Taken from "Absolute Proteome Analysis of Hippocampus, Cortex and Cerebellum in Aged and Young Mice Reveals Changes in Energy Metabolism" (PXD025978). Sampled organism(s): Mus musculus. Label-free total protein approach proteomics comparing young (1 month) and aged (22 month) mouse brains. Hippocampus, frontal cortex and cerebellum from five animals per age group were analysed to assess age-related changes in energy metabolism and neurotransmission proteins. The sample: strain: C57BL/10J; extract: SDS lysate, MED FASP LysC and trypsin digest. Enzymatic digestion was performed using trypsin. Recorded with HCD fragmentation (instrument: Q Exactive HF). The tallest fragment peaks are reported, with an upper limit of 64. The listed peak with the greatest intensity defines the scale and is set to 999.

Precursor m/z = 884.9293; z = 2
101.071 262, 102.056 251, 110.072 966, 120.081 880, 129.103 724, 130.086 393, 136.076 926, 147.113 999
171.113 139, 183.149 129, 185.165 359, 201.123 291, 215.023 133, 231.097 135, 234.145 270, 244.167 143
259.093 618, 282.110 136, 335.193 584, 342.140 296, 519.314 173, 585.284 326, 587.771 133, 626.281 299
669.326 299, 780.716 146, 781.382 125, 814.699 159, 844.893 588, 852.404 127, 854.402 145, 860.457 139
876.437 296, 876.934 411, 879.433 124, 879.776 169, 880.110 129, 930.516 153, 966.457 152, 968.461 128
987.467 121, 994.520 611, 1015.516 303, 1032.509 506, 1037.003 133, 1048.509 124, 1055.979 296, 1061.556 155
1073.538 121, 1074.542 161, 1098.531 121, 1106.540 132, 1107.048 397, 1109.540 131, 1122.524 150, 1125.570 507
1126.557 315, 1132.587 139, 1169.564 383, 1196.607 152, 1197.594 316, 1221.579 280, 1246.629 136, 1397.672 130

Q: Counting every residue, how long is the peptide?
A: 16 residues in total.

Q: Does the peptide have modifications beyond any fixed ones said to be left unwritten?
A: Yes. Modification list: oxidation on M9.

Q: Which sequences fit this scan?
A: EELSNAMSM[+15.9949]IQAITSK
Certainty: high

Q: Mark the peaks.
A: [(147.11, "y1 +K"), (234.15, "y2 +S"), (335.19, "y3 +T"), (519.31, "y5 +AI"), (994.52, "y9"), (1125.57, "y10 +M"), (1196.61, "y11 +A"), (1397.67, "y13 +SN"), (259.09, "b2 +EE"), (129.10, "y1-H2O"), (130.09, "y1-NH3"), (626.28, "b6-H2O"), (102.06, "a1"), (231.10, "a2"), (101.07, "imm(Q)")]

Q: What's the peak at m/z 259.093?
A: Peak m/z 259.093 -> b2: the first 2 residues (EE), charge 1+.

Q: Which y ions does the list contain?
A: y1, y2, y3, y5, y9, y10, y11 and y13.

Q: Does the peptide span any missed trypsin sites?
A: No, none.